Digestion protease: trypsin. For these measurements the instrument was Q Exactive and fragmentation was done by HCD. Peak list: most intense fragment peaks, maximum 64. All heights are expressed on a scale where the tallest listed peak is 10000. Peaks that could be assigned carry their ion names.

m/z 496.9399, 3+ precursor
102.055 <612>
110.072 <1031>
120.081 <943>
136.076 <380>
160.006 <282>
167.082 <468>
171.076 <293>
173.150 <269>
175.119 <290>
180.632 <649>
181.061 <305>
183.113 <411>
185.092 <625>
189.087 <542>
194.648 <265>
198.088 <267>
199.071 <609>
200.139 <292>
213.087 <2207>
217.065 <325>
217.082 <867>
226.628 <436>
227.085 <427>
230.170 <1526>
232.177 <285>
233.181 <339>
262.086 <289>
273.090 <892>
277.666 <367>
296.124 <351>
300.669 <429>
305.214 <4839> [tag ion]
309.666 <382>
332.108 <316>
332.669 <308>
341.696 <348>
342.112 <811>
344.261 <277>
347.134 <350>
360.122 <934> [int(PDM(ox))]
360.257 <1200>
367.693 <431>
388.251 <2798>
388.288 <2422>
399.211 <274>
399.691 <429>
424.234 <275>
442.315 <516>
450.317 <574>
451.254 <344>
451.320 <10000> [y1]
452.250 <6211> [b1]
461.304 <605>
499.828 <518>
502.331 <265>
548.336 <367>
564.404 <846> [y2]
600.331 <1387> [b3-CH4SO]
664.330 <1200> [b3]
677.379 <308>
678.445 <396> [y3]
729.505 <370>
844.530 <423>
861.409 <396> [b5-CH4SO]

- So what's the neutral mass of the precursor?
  Neutral mass = 3 × (m/z − 1.00728) = 1487.798 Da.

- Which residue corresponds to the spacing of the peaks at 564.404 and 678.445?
  The distance between the peaks is 114.041, which fits the residue mass of asparagine (N), 114.043.

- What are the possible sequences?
  (tmtpro)-M(ox)PDM(ox)NIK(tmtpro), probability 99%

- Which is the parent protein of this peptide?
  Neuroblast differentiation-associated protein AHNAK (AHNAK, Q09666), residues 3533 to 3539.